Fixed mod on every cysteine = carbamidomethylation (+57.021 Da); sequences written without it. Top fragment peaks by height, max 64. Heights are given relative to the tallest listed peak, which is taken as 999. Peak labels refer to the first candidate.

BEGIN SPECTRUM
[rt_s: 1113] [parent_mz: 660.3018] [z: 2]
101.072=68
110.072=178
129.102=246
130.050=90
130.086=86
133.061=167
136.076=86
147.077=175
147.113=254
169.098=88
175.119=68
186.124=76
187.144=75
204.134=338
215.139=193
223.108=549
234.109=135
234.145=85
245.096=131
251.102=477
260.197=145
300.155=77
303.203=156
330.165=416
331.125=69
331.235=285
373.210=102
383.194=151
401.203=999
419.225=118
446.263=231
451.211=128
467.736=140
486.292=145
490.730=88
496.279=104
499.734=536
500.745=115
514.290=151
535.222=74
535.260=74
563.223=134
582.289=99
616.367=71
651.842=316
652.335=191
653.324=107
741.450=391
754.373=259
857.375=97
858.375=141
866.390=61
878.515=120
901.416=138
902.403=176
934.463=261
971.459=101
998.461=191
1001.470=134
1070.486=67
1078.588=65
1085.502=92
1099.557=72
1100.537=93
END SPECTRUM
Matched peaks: 147.11: y1, 234.15: y2, 419.23: y4, 582.29: y5, 653.32: y6, 754.37: y7, 901.42: y8, 451.21: y8^2, 998.46: y9, 499.73: y9^2, 251.10: b2, 129.10: y1-18, 130.09: y1-17, 934.46: y9-64, 467.74: y9-64^2, 490.73: y9-18^2, 223.11: a2, 101.07: Q immonium, 136.08: Y immonium
Putative peptide: SYAPM(ox)TAYGQSK
Estimated confidence: 0.99
Molecular formula: C57H86N14O20S
Calculated mass: 1318.5864 Da
Precursor error: +2.0 ppm
Share of listed intensity explained: 35%
Cleavages seen: 9 of 11
Order not fixed by the main ion series: S1-Y2, G9-Q10
Likely also present: QNAEHPIEVVGK (2+), giving 204.13: y2, 303.20: y3, 741.45: y7, 878.52: y8, 1078.59: y10

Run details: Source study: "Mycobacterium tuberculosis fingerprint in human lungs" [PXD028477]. Species in the dataset: Homo sapiens and Mycobacterium tuberculosis H37Rv. Sample details: material: exhaled breath condensate; extract: total protein, trypsin digest. Proteins were subjected to digestion with trypsin. Spectra from Q Exactive HF-X.